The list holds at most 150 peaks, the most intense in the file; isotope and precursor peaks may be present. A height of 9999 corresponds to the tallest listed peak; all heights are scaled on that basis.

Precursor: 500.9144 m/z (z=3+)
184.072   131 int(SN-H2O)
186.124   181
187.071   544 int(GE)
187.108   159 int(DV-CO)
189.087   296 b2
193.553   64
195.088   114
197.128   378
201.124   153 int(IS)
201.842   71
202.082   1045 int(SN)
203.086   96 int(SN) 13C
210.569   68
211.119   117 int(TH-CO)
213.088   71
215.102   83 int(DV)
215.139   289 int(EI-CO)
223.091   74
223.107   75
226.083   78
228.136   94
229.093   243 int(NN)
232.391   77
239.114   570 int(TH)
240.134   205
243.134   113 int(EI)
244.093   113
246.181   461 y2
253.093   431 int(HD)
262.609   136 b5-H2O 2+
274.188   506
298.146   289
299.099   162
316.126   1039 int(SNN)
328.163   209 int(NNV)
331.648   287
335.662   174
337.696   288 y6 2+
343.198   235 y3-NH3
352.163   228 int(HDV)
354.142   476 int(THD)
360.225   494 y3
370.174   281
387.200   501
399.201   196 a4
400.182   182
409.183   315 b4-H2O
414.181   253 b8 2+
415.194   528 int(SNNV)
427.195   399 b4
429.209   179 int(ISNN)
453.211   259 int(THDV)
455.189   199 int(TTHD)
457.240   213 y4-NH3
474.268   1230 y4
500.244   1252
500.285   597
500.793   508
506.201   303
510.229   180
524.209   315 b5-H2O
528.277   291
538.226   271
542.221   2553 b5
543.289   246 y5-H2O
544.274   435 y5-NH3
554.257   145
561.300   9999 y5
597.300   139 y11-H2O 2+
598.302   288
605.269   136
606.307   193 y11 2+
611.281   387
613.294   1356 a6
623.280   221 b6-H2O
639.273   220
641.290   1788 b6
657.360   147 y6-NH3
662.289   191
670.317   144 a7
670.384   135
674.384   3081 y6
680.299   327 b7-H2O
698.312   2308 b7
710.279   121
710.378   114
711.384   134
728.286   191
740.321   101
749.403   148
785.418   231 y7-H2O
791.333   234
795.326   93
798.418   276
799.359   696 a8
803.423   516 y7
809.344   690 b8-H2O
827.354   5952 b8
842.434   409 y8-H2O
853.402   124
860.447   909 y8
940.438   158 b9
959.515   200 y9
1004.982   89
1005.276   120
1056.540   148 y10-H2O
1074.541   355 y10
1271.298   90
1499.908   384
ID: STTHDVGEISNNVK
Estimated confidence: almost certain, 99%
Error: -0.2 ppm; Matched intensity: 80%; Bond coverage: 11 of 13; From protein: Myosin tail region-interacting protein MTI1 (BBC1, P47068); Protein positions: 893-906; Precursor neutral mass: 1499.721 Da

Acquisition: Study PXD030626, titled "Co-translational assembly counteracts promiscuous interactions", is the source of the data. The material is from Saccharomyces cerevisiae. Sample conditions: material: affinity pull-down eluate. Proteins were cut into peptides with trypsin. Instrument of acquisition: Orbitrap Fusion Lumos. These are deconvoluted peaks, so an ion of higher charge, the precursor included, can appear at its 1+ m/z.